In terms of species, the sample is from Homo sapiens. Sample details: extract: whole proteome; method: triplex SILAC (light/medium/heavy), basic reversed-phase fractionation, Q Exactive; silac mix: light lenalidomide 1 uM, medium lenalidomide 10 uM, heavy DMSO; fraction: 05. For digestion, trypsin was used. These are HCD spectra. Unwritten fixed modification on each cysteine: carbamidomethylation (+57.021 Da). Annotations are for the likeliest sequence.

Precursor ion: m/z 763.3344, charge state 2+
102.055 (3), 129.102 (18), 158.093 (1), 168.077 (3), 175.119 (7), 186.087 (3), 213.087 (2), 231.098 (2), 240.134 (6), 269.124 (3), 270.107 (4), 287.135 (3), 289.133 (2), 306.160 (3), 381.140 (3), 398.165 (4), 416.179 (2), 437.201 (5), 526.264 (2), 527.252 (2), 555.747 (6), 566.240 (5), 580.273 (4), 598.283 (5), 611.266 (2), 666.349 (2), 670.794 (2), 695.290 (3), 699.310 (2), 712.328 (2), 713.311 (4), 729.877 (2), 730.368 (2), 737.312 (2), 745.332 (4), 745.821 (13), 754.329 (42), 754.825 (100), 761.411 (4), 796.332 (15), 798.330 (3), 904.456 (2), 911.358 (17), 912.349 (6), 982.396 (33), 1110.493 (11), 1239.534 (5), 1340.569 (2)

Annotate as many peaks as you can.
y1 = 175.119 | y2 = 306.160 | y3 = 437.201 | y4 = 566.240 | y5 = 695.290 | y6 = 796.332 | y7 = 911.358 | y8 = 982.396 | y9 = 1110.493 | y9 2+ = 555.747 | y10 = 1239.534 | y11 2+ = 670.794 | y12 2+ = 699.310 | b2 = 186.087 | b3 = 287.135 | b4 = 416.179 | y2-NH3 = 289.133 | y10-H2O 2+ = 611.266 | b2-H2O = 168.077 | b3-H2O = 269.124 | b3-NH3 = 270.107 | b4-H2O = 398.165 | b5-H2O = 526.264 | b6-NH3 = 598.283 | b7-H2O = 712.328 | b7-NH3 = 713.311 | a2 = 158.093 | parent-H2O 2+ = 754.329 | parent-NH3 2+ = 754.825 | int TE-H2O = 213.087 | int TE = 231.098 | Imm-E = 102.055

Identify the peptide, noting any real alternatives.
1. QGTEKADTEEMMR (0.99)